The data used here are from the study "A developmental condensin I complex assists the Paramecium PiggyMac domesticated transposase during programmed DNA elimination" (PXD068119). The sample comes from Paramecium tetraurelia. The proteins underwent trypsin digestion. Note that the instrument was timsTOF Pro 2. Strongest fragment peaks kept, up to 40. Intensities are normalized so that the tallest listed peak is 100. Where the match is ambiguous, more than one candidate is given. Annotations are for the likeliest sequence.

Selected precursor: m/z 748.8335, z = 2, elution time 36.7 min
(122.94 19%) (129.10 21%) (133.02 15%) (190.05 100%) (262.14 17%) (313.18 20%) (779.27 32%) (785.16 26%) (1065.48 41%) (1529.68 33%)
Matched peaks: 190.05 = b1+ | 1065.48 = y8+ | 129.10 = y1-H2O+ | 262.14 = y2+
Leading candidate: [+42.0106]-M[+15.9949]IEEEYRPEDK (strong)
Molecular formula: C63H97N15O25S
Monoisotopic mass: 1495.6501 Da
Mass error: +1.6 ppm
Share of listed intensity explained: 55%
Bond coverage: 3 of 10
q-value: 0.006
Residues the ladder does not order: I2-E3, E4-E9, D10-K11